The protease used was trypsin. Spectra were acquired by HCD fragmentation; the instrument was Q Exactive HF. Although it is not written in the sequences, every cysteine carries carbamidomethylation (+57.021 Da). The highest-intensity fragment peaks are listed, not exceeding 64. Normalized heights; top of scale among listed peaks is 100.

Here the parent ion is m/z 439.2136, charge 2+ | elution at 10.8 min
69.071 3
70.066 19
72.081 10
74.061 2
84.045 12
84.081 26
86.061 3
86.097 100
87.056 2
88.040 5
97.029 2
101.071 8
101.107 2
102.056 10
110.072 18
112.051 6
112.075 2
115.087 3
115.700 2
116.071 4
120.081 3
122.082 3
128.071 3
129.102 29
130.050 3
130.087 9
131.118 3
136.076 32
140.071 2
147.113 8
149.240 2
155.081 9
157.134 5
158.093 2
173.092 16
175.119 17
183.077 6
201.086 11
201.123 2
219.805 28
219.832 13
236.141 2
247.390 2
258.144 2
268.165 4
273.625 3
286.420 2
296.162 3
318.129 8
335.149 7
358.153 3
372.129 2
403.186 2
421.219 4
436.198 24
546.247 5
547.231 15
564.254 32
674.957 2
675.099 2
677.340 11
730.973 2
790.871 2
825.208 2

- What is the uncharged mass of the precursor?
  The expression (m/z − 1.00728) × 2 evaluates to 876.413 Da.

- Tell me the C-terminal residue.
  Arginine, R.

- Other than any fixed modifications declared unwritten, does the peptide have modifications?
  Nope.

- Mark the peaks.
  y1 +R (175.119), y2 +C (335.149), y3 +T (436.198), y4 +Q (564.254), y5 +I (677.340), b2 +EA (201.086), y1-NH3 (158.093), y4-H2O (546.247), y4-NH3 (547.231), y4-H2O 2+ (273.625), b2-H2O (183.077), b3-H2O (296.162), a1 (102.056), a2 (173.092), imm(T) (74.061), imm(E-H2O) (84.045), imm(L/I) (86.097), imm(Q) (101.071)

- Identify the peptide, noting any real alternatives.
  1) EAIQTCR	99%

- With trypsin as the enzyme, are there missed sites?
  No, none.